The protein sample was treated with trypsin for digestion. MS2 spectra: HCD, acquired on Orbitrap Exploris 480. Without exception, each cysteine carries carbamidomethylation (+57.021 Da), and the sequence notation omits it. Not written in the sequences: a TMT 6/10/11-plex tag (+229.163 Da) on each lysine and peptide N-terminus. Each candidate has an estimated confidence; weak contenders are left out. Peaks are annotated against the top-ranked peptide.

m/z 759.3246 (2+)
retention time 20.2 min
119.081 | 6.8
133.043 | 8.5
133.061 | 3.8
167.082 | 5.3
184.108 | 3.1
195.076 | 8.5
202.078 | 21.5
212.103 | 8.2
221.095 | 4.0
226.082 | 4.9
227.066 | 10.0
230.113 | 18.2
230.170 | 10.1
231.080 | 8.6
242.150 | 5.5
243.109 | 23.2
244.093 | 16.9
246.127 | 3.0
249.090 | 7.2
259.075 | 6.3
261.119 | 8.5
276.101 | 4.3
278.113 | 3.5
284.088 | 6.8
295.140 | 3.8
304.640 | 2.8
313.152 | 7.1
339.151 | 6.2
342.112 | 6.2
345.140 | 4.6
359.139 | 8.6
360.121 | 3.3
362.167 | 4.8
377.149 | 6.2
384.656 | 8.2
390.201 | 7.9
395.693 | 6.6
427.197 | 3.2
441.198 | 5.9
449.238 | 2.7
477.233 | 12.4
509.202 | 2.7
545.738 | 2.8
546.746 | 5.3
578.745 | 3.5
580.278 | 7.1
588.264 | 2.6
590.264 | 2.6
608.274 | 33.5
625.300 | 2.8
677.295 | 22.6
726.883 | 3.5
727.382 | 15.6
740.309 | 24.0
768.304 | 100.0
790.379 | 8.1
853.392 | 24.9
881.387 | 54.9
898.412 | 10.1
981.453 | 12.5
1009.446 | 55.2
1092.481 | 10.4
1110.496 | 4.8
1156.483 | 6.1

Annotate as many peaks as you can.
y1 +N at 133.06, y2 +Q at 261.12, y3 +T at 362.17, y4 +M(ox) at 509.20, b1 +C at 390.20, b2 +S at 477.23, b3 +M at 608.27, b4 +C at 768.30, b5 +I at 881.39, b6 +Q at 1009.45, b7 +M(ox) at 1156.48, y2-18 at 243.11, y2-17 at 244.09, y3-17 at 345.14, b3-18 at 590.26, b7-64 at 1092.48, a2 at 449.24, a3 at 580.28, a4 at 740.31, a5 at 853.39, a6 at 981.45, int. TQ-18 at 212.10, int. M(ox)T-28 at 221.10, int. TQ at 230.11, int. M(ox)T-18 at 231.08, int. IQ at 242.15, int. M(ox)T at 249.09, int. QM(ox) at 276.10, int. QM(ox)T-18 at 359.14, int. QM(ox)T at 377.15, Imm-C(cam) at 133.04, intact tag at 230.17

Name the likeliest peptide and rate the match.
CSMCIQM(ox)TQN (0.99)